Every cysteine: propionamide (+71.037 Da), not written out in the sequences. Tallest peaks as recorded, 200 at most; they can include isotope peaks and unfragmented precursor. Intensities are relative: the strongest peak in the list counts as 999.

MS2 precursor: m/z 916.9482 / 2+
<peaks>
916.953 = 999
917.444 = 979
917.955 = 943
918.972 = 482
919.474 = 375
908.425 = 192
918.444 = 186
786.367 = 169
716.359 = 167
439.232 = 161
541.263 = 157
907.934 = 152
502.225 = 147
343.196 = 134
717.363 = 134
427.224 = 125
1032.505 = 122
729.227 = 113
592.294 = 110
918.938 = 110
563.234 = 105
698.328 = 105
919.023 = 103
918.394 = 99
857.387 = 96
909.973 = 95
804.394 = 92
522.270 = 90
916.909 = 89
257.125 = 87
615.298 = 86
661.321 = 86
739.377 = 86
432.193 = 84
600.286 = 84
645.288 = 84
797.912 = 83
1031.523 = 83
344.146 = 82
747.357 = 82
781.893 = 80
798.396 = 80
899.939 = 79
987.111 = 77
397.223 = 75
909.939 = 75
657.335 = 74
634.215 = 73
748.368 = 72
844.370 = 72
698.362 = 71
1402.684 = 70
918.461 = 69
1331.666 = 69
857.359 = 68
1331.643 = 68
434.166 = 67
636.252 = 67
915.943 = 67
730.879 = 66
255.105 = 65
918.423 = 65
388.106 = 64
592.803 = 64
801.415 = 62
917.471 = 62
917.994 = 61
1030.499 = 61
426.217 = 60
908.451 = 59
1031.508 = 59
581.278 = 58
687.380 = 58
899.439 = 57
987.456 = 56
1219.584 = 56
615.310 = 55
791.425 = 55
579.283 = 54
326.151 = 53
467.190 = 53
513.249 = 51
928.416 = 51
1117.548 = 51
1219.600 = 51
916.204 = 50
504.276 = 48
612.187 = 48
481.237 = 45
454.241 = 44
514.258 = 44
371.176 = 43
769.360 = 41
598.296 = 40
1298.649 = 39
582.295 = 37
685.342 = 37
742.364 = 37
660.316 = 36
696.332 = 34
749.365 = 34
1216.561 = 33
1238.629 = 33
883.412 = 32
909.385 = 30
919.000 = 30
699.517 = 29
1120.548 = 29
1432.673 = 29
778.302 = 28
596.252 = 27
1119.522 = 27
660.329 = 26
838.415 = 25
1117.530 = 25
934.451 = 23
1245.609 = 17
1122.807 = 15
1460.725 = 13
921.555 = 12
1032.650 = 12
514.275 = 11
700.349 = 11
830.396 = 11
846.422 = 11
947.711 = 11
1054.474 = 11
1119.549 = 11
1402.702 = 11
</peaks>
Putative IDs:
#1 SASQGALTSPSVSFSNHR, probability 0.99
Mods: none
Formula: C76H121N25O28
Theoretical neutral mass: 1831.8813 Da
Mass error: +0.3 ppm
Matched intensity: 17%
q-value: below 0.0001
From protein: Rho GTPase-activating protein 21 (ARHGAP21, Q5T5U3)
Location: 475-492
Measured neutral mass: 1831.882 Da
Order not shown by the fragments: S1-G5, P10-S11, N16-R18
Labelled peaks: 426.217: y3, 513.249: y4, 660.316: y5, 747.357: y6, 846.422: y7, 1030.499: y9, 1117.530: y10, 1331.666: y12, 1402.684: y13, 502.225: b6, 615.310: b7, 716.359: b8, 987.456: b11, 657.335: y12-18^2, 698.328: b8-18, 786.367: b9-17, 883.412: b10-17, 907.934: parent-18^2, 908.425: parent-17^2, 343.196: int. GALT, 717.363: b8 13C, 748.368: y6 13C, 749.365: y6 13C2, 1031.508: y9 13C

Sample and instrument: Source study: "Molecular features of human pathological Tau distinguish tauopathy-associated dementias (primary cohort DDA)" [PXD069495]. The sample material stems from Homo sapiens. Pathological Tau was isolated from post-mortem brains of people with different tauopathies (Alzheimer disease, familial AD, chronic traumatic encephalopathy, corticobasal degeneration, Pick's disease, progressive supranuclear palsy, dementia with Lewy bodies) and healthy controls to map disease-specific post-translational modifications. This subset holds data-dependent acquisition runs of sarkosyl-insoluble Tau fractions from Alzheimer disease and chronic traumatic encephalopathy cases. Sample conditions: material: cerebral cortex; clinical group: chronic traumatic encephalopathy; extract: sarkosyl-insoluble fraction. The protease used was trypsin. Analysis was carried out on timsTOF Pro.